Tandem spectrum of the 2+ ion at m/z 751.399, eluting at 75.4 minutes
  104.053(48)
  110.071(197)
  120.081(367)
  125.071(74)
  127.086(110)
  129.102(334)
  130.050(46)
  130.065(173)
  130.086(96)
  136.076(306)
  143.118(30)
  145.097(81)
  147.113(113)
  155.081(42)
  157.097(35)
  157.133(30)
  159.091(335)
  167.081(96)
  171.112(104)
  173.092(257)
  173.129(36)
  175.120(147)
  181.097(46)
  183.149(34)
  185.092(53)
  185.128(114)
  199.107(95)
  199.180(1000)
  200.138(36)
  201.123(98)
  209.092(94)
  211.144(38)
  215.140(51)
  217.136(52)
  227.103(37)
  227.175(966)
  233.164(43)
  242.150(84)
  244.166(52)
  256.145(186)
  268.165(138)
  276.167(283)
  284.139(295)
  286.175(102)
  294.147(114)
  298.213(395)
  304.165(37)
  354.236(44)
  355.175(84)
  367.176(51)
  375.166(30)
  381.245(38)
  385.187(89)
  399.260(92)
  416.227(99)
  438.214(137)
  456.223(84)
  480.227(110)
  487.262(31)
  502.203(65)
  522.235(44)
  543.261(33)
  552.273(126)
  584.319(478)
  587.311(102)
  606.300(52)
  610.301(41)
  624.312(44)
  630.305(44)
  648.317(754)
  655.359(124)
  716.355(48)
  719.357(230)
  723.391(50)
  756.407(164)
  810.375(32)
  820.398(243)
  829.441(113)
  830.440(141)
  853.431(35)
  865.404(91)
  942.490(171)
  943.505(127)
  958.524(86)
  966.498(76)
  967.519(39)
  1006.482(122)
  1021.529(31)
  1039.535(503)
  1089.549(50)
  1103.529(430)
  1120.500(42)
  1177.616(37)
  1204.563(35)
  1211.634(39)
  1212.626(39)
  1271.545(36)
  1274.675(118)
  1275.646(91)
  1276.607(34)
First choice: ILATPWTAPAWM[Oxidation]K
Confidence in the match: secure, 99%
Calculated monoisotopic mass: 1500.7799 Da
Intensity explained: 56%
Backbone bonds with an ion: 10 of 12
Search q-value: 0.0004
Observed mass: 1500.783 Da
Residues the ladder does not order: P9-A10
Fragment assignments:
| m/z | ion |
|---|---|
| 104.053 | imm M |
| 129.102 | y1-H2O |
| 130.086 | y1-NH3 |
| 147.113 | y1 |
| 159.091 | imm W |
| 199.180 | a2 |
| 227.175 | b2 |
| 268.165 | LAT-H2O internal |
| 286.175 | LAT internal |
| 294.147 | y2 |
| 298.213 | b3 |
| 355.175 | PAW internal |
| 367.176 | TPW-H2O internal |
| 381.245 | b4-H2O |
| 385.187 | TPW internal |
| 399.260 | b4 |
| 416.227 | y3-CH4SO |
| 456.223 | ATPW internal |
| 480.227 | y3 |
| 487.262 | y4-CH4SO |
| 543.261 | y9-H2O++ |
| 552.273 | y9++ |
| 584.319 | y5-CH4SO |
| 624.312 | PWTAPA internal |
| 648.317 | y5 |
| 655.359 | y6-CH4SO |
| 719.357 | y6 |
| 756.407 | y7-CH4SO |
| 820.398 | y7 |
| 1006.482 | y8 |
| 1039.535 | y9-CH4SO |
| 1103.529 | y9 |

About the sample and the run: Derived from Dreissena polymorpha. The peptides result from digestion with trypsin. Instrument = Q Exactive HF.